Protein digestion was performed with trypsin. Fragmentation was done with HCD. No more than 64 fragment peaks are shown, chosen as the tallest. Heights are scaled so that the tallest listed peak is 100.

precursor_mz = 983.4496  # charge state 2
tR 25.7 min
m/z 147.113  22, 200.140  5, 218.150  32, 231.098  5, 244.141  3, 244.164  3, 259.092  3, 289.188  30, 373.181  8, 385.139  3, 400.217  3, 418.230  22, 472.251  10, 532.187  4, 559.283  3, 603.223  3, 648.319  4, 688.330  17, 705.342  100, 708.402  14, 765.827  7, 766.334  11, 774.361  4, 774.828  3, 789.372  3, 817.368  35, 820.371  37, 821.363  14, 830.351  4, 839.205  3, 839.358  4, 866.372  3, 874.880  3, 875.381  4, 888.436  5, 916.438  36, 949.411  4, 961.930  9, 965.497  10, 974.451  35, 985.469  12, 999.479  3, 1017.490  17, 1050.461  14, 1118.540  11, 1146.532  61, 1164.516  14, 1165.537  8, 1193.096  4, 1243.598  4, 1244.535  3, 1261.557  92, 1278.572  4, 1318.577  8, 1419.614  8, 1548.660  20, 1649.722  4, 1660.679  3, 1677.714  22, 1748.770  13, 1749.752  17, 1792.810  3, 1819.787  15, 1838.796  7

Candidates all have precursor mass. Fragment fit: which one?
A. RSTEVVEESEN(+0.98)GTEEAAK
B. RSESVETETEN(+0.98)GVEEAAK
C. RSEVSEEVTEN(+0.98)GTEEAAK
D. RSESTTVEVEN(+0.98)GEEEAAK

Choice C, RSEVSEEVTEN(+0.98)GTEEAAK.

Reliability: 99%
Matched peaks: y7 at 705.34; b11 at 1261.56; b10 at 1146.53; y8 at 820.37; b8 at 916.44; b7 at 817.37; parent-H2O 2+ at 974.45; y2 at 218.15; y3 at 289.19; b15 at 1677.71; y4 at 418.23; y1 at 147.11; b14 at 1548.66; b9 at 1017.49; b6 at 688.33; b17 at 1819.79; y10 at 1050.46; b14-H2O 2+ M+1 at 766.33; a10 at 1118.54; b4 at 472.25; b12 at 1318.58; b3 at 373.18; b13 at 1419.61; b14-H2O 2+ at 765.83; internal TE at 231.10; y2-H2O at 200.14; b15-H2O 2+ at 830.35; y6 at 648.32; y9 at 949.41; b15 2+ at 839.36; a15 at 1649.72; y12 at 1278.57; b16 2+ M+1 at 875.38; b5 at 559.28; b11-NH3 at 1244.54; b2 at 244.14; a7 at 789.37; b16 2+ at 874.88; y4-H2O at 400.22; b15-NH3 at 1660.68; b16-NH3 2+ at 866.37; b9-H2O at 999.48; internal EE at 259.09